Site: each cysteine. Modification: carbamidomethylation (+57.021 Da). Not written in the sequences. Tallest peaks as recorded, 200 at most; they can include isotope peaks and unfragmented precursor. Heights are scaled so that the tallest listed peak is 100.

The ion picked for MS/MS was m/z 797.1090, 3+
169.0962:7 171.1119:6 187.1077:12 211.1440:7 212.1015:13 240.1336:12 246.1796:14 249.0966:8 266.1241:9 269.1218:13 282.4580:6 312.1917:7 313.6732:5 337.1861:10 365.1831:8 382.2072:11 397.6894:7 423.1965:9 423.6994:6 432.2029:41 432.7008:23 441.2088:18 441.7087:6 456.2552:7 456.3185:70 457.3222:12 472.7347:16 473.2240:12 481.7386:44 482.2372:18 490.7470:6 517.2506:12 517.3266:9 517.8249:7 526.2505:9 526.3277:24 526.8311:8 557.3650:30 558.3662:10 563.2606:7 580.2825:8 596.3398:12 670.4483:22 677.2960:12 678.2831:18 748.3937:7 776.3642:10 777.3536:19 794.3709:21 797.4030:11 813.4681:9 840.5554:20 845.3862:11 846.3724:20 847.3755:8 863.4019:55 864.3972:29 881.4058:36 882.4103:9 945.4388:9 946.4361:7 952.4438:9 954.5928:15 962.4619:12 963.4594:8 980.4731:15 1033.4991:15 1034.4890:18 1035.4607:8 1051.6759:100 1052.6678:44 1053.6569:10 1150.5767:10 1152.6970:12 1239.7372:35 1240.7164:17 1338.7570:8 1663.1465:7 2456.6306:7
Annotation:
246.1796  y(2)+ +VK
456.3185  y(4)+ +PI
557.3650  y(5)+ +T
670.4483  y(6)+ +I
840.5554  y(8)+ +GL
954.5928  y(9)+ +N
526.3277  y(10)++ +P
1152.6970  y(11)+ +T
1239.7372  y(12)+ +S
266.1241  b(2)+ +QH
580.2825  b(5)+ +NTV
794.3709  b(7)+ +DV
397.6894  b(7)++
881.4058  b(8)+ +S
441.2088  b(8)++
980.4731  b(9)+ +V
490.7470  b(9)++
526.2505  b(10)++ +A
1150.5767  b(11)+ +V
517.3266  y(10)-H2O++
249.0966  b(2)-NH3+
563.2606  b(5)-NH3+
677.2960  b(6)-H2O+
678.2831  b(6)-NH3+
776.3642  b(7)-H2O+
777.3536  b(7)-NH3+
863.4019  b(8)-H2O+
432.2029  b(8)-H2O++
962.4619  b(9)-H2O+
481.7386  b(9)-H2O++
1033.4991  b(10)-H2O+
1034.4890  b(10)-NH3+
517.2506  b(10)-H2O++
169.0962  internal VS-H2O
171.1119  internal VA
187.1077  internal VS
211.1440  internal PI
212.1015  internal PN
269.1218  internal PNG
312.1917  internal ITP
382.2072  internal PNGL
596.3398  internal PNGLIT
432.7008  b(8)-H2O++ 13C
441.7087  b(8)++ 13C
457.3222  y(4)+ 13C
482.2372  b(9)-H2O++ 13C
517.8249  y(10)-H2O++ 13C
526.8311  y(10)++ 13C
558.3662  y(5)+ 13C
882.4103  b(8)+ 13C
963.4594  b(9)-H2O+ 13C
Top candidate: QHNTVDVSVAVSTPNGLITPIVK (almost certain, 99%)
Molecular formula: C105H177N29O34; Monoisotopic mass: 2388.3013 Da; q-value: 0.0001; Observed mass: 2388.305 Da; Order not shown by the fragments: Q1-H2, N3-V5, D6-V7, G16-L17, P20-I21, V22-K23

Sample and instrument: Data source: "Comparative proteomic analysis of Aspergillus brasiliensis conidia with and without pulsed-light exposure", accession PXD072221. Biological source: Aspergillus brasiliensis CBS 101740. Sample conditions: strain: CBS 101740; material: conidia; treatment: pulsed light; dose: 1.24 J/cm2. The peptides come from proteins digested with trypsin. Instrument for these spectra: Q Exactive HF.